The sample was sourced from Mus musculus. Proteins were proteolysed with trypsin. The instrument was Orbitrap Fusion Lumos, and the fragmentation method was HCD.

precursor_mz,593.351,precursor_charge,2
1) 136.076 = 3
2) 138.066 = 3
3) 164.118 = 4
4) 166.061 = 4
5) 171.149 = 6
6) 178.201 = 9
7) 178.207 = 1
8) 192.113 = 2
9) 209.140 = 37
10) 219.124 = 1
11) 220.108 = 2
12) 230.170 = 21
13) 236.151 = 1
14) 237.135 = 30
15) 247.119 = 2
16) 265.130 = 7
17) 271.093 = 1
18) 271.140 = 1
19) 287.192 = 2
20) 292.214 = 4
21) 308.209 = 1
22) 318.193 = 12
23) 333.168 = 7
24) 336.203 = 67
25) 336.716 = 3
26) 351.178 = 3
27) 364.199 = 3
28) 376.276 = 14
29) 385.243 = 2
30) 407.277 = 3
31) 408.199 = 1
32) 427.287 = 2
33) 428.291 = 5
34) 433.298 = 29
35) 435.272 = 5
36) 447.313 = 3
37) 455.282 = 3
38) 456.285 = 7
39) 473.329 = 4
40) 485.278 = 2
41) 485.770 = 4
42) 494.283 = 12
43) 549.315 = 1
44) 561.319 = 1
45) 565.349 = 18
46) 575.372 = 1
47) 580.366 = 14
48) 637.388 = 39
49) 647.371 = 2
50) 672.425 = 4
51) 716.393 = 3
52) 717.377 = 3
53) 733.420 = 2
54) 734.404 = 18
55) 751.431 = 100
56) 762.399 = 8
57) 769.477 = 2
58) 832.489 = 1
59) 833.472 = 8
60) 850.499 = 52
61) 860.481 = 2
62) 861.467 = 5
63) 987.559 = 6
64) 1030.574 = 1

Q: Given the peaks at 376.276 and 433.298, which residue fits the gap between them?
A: The gap is 57.022, which matches glycine (G), residue mass 57.021.

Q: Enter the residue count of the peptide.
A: Its length is 9 residues.

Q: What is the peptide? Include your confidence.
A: VVHVNGFGK(tmt), very high, 99%

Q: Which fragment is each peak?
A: 171.149: a2, 209.140: internal VH-CO, 230.170: whole tag, 237.135: internal VH, 271.140: internal VNG, 308.209: a3, 318.193: b3-H2O, 336.203: b3, 351.178: internal HVN, 376.276: y1, 407.277: a4, 408.199: internal HVNG, 433.298: y2, 435.272: b4, 485.770: y7-NH3²⁺, 494.283: y7²⁺, 549.315: b5, 580.366: y3, 637.388: y4, 734.404: y5-NH3, 751.431: y5, 833.472: y6-NH3, 850.499: y6, 987.559: y7

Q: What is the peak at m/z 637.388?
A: That peak, m/z 637.388, is y4: the last 4 residues (GFGK), charge 1+.

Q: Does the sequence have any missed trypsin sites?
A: Zero missed sites.